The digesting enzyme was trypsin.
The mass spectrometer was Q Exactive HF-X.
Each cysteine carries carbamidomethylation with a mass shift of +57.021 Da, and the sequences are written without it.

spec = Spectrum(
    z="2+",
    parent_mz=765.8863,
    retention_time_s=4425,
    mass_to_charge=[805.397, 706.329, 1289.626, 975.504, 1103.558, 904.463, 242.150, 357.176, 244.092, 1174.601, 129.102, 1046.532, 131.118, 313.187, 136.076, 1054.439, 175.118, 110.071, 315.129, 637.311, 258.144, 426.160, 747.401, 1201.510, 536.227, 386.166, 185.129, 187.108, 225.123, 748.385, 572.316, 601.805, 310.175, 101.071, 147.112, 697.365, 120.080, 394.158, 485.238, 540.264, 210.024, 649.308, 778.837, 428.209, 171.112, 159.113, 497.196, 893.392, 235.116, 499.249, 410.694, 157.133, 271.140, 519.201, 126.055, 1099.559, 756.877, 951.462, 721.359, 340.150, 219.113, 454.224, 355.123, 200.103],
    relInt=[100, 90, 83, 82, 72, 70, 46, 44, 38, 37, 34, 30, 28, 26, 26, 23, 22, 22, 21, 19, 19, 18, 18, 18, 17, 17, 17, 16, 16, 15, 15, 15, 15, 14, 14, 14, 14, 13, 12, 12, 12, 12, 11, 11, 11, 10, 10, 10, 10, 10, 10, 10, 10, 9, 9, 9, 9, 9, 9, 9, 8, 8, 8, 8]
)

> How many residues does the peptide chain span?
15 residues long.

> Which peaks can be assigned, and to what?
175.118: y1 +R, 536.227: y4 +NCS, 649.308: y5 +L, 706.329: y6 +G, 805.397: y7 +V, 904.463: y8 +V, 975.504: y9 +A, 1046.532: y10 +A, 1103.558: y11 +G, 1174.601: y12 +A, 1289.626: y13 +D, 242.150: b2 +LQ, 357.176: b3 +D, 428.209: b4 +A, 485.238: b5 +G, 519.201: y4-NH3, 225.123: b2-NH3, 340.150: b3-NH3, 756.877: p-H2O^2, 171.112: int(AV), 200.103: int(AGA), 244.092: int(QD), 271.140: int(AGAA), 315.129: int(QDA), 101.071: immonium Q

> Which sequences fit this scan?
LQDAGAAVVGLNCSR - 0.99

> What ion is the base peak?
For m/z 805.397, the assignment is y7: the last 7 residues (VGLNCSR), charge 1+.

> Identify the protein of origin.
Hcy-binding domain-containing protein (DPMN_046092, A0A9D4D674, Dreissena polymorpha), residues 197 to 211.